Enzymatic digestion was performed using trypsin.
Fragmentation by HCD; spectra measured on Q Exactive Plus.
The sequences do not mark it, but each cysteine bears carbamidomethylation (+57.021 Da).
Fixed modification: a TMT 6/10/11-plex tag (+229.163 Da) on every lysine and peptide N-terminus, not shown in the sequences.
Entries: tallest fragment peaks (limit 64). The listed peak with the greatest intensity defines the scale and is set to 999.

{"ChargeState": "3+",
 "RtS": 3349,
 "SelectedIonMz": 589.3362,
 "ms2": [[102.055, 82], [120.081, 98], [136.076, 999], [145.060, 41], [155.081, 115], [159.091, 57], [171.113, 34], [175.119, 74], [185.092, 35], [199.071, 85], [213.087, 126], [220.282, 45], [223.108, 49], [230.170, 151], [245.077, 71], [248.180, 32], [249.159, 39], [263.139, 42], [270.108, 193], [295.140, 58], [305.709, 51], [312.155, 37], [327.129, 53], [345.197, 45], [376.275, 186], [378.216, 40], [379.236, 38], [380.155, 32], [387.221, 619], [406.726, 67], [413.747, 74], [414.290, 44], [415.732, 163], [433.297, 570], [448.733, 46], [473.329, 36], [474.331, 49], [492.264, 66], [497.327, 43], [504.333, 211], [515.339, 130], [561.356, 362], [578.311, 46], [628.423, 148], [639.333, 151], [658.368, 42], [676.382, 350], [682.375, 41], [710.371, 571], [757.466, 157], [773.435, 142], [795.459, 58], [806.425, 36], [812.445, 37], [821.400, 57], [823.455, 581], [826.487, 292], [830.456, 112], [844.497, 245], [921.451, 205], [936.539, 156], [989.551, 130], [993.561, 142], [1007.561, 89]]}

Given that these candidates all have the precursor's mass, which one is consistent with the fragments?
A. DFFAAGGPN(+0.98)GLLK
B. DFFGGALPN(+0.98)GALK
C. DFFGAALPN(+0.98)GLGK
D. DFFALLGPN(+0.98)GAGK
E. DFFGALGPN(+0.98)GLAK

DFFALLGPN(+0.98)GAGK, candidate D.

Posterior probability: 99%
Matched peaks:
- immonium F, 120.08
- internal GP, 155.08
- internal LG, 171.11
- internal PN(+0.98)-CO, 185.09
- internal PN(+0.98), 213.09
- intact tag, 230.17
- internal GPN(+0.98), 270.11
- internal GPN(+0.98)G, 327.13
- b1+, 345.20
- y1+, 376.28
- y6++, 387.22
- y7++, 415.73
- y2+, 433.30
- b2+, 492.26
- y3+, 504.33
- y4+, 561.36
- b3+, 639.33
- y5+, 676.38
- a4+, 682.38
- b4+, 710.37
- y6+, 773.44
- a5+, 795.46
- b5+, 823.46
- y7+, 830.46
- b6+, 936.54
- b7+, 993.56